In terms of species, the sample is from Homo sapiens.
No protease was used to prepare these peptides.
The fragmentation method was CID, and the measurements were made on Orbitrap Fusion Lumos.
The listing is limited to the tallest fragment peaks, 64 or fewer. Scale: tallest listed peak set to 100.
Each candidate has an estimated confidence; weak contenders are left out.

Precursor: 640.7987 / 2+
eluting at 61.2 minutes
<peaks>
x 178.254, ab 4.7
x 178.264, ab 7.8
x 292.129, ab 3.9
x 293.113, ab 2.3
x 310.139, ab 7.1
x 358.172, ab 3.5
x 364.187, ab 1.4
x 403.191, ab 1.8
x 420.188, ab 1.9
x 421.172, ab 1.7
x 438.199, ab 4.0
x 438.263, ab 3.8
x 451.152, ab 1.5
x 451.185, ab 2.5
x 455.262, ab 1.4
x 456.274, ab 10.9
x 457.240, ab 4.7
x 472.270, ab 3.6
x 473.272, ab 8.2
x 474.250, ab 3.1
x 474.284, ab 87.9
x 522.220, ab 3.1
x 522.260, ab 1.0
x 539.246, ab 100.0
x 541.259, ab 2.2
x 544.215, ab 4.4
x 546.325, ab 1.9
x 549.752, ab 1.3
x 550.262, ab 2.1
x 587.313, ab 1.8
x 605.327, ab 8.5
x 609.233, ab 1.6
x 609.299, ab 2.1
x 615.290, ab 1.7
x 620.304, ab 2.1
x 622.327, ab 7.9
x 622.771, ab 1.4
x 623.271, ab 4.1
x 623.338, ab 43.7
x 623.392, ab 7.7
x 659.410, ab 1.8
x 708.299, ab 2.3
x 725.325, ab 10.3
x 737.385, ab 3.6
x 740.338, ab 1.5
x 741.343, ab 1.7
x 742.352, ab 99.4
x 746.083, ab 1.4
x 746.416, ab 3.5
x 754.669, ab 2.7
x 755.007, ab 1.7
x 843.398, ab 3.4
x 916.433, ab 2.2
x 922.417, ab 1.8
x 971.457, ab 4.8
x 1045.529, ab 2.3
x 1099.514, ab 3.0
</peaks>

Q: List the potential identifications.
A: {"NWNEVVTQQY": 0.99}

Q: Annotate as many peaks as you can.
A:
mz,ion
310.14,y2
438.20,y3
539.25,y4
737.39,y6
544.22,b4
742.35,b6
843.40,b7
971.46,b8
1099.51,b9
292.13,y2-18
293.11,y2-17
420.19,y3-18
421.17,y3-17
522.22,y4-17
620.30,y5-18
725.33,b6-17
358.17,internal TQQ
457.24,internal VTQQ

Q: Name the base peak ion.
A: That peak, m/z 539.246, is y4: the last 4 residues (TQQY), charge 1+.

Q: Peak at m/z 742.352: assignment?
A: m/z 742.352 is assigned as b6, that is, the first 6 residues (NWNEVV), charge 1+.

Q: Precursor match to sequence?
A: The deviation from the calculated m/z of 640.7989 is -0.4 ppm.

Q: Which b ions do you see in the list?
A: b4, b6, b7, b8 and b9.